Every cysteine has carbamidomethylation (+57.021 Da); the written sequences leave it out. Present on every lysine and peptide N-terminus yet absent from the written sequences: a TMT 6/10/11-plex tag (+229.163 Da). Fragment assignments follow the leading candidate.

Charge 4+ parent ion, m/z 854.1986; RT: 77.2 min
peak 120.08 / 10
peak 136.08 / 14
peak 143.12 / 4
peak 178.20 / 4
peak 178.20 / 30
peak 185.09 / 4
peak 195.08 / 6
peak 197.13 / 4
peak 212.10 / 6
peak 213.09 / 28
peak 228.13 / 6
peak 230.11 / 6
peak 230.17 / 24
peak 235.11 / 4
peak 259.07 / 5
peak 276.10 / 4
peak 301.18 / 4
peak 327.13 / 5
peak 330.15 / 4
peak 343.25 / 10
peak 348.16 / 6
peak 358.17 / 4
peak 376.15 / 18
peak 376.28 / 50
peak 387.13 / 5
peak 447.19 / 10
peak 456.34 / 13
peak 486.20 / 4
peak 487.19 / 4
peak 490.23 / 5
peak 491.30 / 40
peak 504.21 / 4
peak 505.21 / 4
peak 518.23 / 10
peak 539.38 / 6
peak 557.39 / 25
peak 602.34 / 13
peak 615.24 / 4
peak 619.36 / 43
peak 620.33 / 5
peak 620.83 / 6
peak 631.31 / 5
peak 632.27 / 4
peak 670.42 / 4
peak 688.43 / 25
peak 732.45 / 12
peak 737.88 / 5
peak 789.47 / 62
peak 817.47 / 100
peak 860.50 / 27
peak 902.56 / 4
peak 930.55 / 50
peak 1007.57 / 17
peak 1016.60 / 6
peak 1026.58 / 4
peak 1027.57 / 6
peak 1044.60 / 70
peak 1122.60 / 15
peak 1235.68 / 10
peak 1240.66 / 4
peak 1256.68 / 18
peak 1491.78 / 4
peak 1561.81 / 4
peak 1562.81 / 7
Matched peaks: 376.28 is y1, 491.30 is y2, 619.36 is y3, 732.45 is y4, 789.47 is y5, 860.50 is y6, 1007.57 is y7, 1122.60 is y8, 1235.68 is y9, 343.25 is b1, 456.34 is b2, 557.39 is b3, 688.43 is b4, 817.47 is b5, 930.55 is b6, 1044.60 is b7, 1256.68 is b9, 1561.81 is b12, 602.34 is y3-NH3, 301.18 is y3-H2O++, 539.38 is b3-H2O, 670.42 is b4-H2O, 1026.58 is b7-H2O, 1027.57 is b7-NH3, 902.56 is a6, 1016.60 is a7, 185.09 is int PD-CO, 212.10 is int NP, 213.09 is int PD, 228.13 is int IN, 230.11 is int TQ, 235.11 is int YA, 276.10 is int QM(ox), 327.13 is int NPD, 358.17 is int TQQ, 376.15 is int PDY, 447.19 is int PDYA, 504.21 is int QM(ox)LD, 505.21 is int TQQM(ox), 518.23 is int PDYAA, 631.31 is int PDYAAI, 120.08 is immonium F, 136.08 is immonium Y, 230.17 is tag ion, 1562.81 is b12 M+1
Best hit: LLTMEINPDYAAITQQM(ox)LDFAGLQDK - 0.99
Formula: C146[13C]8H247N33[15N]2O47S2
Theoretical neutral mass: 3412.7664 Da
Error: -0.3 ppm
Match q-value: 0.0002
From protein: Catechol O-methyltransferase (Comt, O88587)
Protein positions: 129-154
Organism: Mus musculus

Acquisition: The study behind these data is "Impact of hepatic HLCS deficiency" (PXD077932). Origin (species): Mus musculus. Sample conditions: run type: fraction series; material: liver; genotype: Hlcs floxed; time: 24 h fasted; tmt mix: eGFP-injected control and iCre-injected Hlcs liver knockout; fraction: 10. The protein sample was treated with trypsin for digestion. Peptides were fragmented with HCD and the spectra were recorded on Orbitrap Fusion Lumos.